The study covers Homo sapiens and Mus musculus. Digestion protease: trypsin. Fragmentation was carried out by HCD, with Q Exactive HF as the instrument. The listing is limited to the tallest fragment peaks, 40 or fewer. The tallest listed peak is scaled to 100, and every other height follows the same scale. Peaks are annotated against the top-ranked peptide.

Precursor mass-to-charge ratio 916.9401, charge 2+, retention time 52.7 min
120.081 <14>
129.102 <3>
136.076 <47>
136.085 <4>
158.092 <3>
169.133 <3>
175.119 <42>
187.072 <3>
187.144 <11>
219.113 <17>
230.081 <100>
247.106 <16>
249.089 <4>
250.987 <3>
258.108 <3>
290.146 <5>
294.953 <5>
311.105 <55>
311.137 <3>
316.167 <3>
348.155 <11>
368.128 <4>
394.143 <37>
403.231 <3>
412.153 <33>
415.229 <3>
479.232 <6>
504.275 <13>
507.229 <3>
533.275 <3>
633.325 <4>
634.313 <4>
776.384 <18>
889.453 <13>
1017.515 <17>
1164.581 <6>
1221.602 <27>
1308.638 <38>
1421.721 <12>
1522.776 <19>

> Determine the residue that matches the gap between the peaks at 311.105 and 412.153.
Observed difference: 101.048. Matching residue: threonine (T). Residue mass: 101.048.

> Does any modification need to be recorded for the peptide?
Yes, oxidation on M2 and methylation on E10.

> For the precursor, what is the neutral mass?
That works out to 1831.866 Da: (m/z − 1.00728) × 2.

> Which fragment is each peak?
- b2, 311.105
- Y immonium, 136.076
- y1, 175.119
- y11, 1308.638
- b3-H2O, 394.143
- b3, 412.153
- y10, 1221.602
- y13, 1522.776
- y6, 776.384
- y8, 1017.515
- b2-CH4SO, 247.106
- F immonium, 120.081
- y7, 889.453
- y4, 504.275
- y12, 1421.721
- b3-CH4SO, 348.155
- y9, 1164.581
- y2, 290.146
- y5, 633.325
- int. M[Oxidation]T, 249.089
- b4-H2O, 507.229
- y3, 403.231
- y1-NH3, 158.092

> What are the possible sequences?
{"YM[Oxidation]TISGFQIE[Methyl]ETIDR": "high, 85%"}

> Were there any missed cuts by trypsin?
Zero.

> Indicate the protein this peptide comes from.
Annexin A5 (ANXA5, P08758, Homo sapiens), residues 213 to 227 (other genes whose proteins hold it: 1).

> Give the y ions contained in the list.
y1, y2, y3, y4, y5, y6, y7, y8, y9, y10, y11, y12 and y13.

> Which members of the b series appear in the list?
b2 and b3.